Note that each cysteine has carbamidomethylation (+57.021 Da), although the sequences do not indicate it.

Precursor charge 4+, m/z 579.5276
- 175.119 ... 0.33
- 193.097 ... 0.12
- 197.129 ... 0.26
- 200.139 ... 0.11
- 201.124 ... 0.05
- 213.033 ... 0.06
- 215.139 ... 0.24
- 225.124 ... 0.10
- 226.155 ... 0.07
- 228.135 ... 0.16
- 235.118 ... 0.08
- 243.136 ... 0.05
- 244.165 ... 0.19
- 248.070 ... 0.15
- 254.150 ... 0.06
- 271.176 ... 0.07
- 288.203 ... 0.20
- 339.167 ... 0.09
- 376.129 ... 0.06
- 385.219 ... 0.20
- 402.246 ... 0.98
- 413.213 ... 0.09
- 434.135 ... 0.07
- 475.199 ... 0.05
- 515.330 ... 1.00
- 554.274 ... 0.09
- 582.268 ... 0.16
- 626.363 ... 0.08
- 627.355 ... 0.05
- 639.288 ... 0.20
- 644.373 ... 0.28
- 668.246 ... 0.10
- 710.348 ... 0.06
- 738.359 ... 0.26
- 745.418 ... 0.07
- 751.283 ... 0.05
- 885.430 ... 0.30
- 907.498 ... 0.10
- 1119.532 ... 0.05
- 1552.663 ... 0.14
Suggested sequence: ELGYHGVFPHCGTDTEINLR
Conf.: 90%
Formula: C101H151N29O32S
Theoretical neutral mass: 2314.0801 Da
Error: +0.5 ppm
Bond coverage: 7 of 19
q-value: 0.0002
Residues the ladder does not order: E1-L2, G3-D14
Ion assignments: {"y1 +R": 175.12, "y2 +L": 288.20, "y3 +N": 402.25, "y4 +I": 515.33, "y5 +E": 644.37, "y6 +T": 745.42, "b2 +EL": 243.14, "y2-NH3": 271.18, "y3-NH3": 385.22, "y5-H2O": 626.36, "b2-H2O": 225.12, "b5-H2O": 582.27, "b6-H2O": 639.29, "b7-H2O": 738.36, "b8-H2O": 885.43, "b10-H2O": 1119.53, "b14-H2O": 1552.66, "a2": 215.14, "int. IN-CO": 200.14, "int. IN": 228.14, "int. PH": 235.12, "int. CGTD": 434.14, "int. PHCGTD": 668.25}

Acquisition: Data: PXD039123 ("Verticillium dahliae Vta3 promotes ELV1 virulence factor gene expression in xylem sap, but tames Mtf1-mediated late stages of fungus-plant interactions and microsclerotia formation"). Organism of origin: Verticillium dahliae JR2. Sample conditions: strain: JR2; material: mycelium; medium: potato dextrose medium; time: 5 days growth; extract: GFP-Trap pull-down eluate. Digestion enzyme: trypsin. Run on Q Exactive HF. Fragment peaks have been charge-reduced to 1+ wherever their charge could be determined.